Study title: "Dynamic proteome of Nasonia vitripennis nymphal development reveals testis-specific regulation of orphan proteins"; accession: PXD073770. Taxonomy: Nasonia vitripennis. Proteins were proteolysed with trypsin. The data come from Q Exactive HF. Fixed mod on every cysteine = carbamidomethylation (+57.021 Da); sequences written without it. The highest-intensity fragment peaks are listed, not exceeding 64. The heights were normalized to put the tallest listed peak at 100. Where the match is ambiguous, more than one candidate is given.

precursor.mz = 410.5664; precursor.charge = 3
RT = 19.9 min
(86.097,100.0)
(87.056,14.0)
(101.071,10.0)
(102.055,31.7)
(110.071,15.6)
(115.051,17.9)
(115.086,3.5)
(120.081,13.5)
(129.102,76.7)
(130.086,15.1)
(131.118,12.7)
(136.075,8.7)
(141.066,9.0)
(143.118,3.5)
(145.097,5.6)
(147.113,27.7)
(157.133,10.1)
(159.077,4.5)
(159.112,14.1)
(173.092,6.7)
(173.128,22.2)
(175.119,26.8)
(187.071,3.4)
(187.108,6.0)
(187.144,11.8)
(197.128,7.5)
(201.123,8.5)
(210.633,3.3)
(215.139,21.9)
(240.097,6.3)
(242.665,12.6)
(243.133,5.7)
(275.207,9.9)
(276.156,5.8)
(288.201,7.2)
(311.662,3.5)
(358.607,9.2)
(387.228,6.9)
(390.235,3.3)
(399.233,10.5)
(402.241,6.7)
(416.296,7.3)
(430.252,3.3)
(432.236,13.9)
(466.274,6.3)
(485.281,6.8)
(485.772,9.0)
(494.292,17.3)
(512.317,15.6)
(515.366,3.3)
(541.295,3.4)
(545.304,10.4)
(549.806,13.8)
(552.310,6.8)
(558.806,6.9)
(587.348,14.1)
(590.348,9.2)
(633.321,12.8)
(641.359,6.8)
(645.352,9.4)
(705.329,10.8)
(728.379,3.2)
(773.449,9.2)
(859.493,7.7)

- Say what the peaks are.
  147.113 -> y1, 416.296 -> y3, 515.366 -> y4, 859.493 -> y7, 430.252 -> y7^2, 558.806 -> y9^2, 243.133 -> b2, 129.102 -> y1-18, 130.086 -> y1-17, 485.281 -> y8-18^2, 485.772 -> y8-17^2, 549.806 -> y9-18^2, 215.139 -> a2, 86.097 -> L/I immonium, 87.056 -> N immonium, 101.071 -> Q immonium, 102.055 -> E immonium

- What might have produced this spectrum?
    LEQENTVLRK [99%]

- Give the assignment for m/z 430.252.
  m/z: 430.252 | Ion: y7^2 | Description: the last 7 residues (ENTVLRK), charge 2+

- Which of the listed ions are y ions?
  y1, y3, y4, y7 and y9.

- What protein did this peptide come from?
  Nucleoprotein TPR (A0A7M7PX75), residues 113 to 122; it is shared, with other genes numbering 3.

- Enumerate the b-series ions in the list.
  b2.